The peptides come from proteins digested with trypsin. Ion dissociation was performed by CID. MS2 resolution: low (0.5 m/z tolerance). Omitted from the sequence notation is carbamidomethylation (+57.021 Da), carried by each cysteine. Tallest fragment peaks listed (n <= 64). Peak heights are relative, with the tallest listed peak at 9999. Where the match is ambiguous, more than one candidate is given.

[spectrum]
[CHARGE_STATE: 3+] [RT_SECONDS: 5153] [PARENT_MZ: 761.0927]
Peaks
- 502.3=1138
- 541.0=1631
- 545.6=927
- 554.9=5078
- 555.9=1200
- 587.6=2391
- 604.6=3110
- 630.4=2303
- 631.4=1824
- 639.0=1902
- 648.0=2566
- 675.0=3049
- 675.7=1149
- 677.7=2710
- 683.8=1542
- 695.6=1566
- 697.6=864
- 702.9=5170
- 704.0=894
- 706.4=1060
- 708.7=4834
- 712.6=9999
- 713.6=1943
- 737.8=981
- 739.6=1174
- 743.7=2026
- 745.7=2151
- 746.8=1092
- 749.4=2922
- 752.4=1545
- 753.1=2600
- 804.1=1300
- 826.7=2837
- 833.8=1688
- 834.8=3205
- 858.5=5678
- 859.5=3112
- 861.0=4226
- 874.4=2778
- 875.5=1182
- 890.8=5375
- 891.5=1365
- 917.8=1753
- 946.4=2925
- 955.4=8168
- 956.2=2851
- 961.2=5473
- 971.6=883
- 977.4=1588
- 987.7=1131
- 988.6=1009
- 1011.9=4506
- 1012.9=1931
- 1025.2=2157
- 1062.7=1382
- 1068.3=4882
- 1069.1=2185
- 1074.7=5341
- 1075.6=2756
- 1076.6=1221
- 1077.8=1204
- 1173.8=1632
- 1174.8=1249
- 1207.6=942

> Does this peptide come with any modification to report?
Nope.

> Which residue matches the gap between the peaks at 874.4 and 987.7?
The gap is 113.3, which matches leucine or isoleucine (L/I), residue mass 113.1.

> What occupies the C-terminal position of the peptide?
The residue is lysine (K).

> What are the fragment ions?
y4+ or b5+ = 502.3, b10++ = 554.9, y10++ = 587.6, b11++ = 604.6, y5+ = 630.4, b12++ = 648.0, y17+++ or b18+++ = 675.0, y18+++ = 708.7, y12++ = 712.6, b7+ = 743.7, y6+ = 745.7, y6+ M+1 = 746.8, b15++ = 826.7, b8+ = 858.5, b8+ M+1 = 859.5, y7+ = 874.4, y7+ M+1 = 875.5, y15++ or b16++ = 890.8, y16++ or b17++ = 955.4, b9+ = 971.6, y8+ = 987.7, y17++ or b18++ = 1011.9, b19++ = 1068.3, y9+ = 1074.7, y9+ M+1 = 1075.6, y10+ = 1173.8, y10+ M+1 = 1174.8, b11+ = 1207.6

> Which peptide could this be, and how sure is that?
{"ASTLEIKDLHVSIEDKEILK": "firm"}

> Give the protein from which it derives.
FeS assembly ATPase SufC (sufC, A0A0H3K7Q2), residues 2 to 21.

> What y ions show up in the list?
y5, y6, y7, y8, y9, y10, y12 and y18.

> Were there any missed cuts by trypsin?
Missed cleavage count: 2; located after K7 and K16.